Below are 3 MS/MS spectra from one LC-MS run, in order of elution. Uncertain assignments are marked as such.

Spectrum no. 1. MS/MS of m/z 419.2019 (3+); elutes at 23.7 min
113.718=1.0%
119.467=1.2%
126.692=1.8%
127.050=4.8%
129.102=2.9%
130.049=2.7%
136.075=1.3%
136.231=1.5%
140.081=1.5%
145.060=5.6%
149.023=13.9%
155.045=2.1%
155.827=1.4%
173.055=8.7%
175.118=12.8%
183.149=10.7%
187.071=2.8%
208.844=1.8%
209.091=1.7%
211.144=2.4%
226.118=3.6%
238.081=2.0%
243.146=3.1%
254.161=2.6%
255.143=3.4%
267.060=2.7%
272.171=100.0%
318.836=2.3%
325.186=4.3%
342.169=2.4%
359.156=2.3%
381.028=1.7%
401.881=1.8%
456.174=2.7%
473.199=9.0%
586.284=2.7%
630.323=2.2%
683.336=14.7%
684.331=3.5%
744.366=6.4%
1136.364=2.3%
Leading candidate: DGEPINKDDPR
How sure: 85%
Runners-up: none close
Mods: none; Organism: Mytilus edulis; Measured neutral mass: 1254.584 Da
Fragment assignments: y1 = 175.118 | y2 = 272.171 | y5 = 630.323 | y6 = 744.366 | y8+++ = 318.836 | b2 = 173.055 | y2-H2O = 254.161 | y2-NH3 = 255.143 | b2-H2O = 155.045 | a2 = 145.060 | internal PI-CO = 183.149 | internal GE = 187.071 | internal PI = 211.144 | internal NK = 243.146 | internal PIN = 325.186 | internal KDD = 359.156 | internal NKDD = 473.199 | internal PINKDD = 683.336

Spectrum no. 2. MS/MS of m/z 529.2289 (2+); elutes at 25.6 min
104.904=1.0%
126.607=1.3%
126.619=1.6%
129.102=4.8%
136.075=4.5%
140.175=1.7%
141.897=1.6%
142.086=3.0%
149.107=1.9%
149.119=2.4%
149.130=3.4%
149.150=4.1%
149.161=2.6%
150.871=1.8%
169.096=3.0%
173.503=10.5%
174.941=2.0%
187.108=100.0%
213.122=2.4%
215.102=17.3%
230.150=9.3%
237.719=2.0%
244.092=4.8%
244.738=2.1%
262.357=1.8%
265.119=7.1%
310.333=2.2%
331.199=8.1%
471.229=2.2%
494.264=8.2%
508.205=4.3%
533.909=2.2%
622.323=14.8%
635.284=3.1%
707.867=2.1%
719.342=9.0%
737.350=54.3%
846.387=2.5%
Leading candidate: no peptide assigned
Measured neutral mass: 1056.443 Da

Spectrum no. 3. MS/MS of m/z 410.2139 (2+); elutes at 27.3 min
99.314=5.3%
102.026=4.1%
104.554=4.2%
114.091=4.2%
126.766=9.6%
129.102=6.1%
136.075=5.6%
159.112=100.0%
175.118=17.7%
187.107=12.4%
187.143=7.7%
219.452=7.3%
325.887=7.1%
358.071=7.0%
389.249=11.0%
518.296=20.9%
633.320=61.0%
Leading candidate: SVDETLR
How sure: 75%
Runners-up: none close
Measured neutral mass: 818.413 Da
Fragment assignments: y1 = 175.118 | y3 = 389.249 | y4 = 518.296 | y5 = 633.320 | b2 = 187.107 | a2 = 159.112

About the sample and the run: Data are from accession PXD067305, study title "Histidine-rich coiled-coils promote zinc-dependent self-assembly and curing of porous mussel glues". This sample is of Mytilus edulis origin. Proteins were cut into peptides with trypsin. Run on Orbitrap Fusion.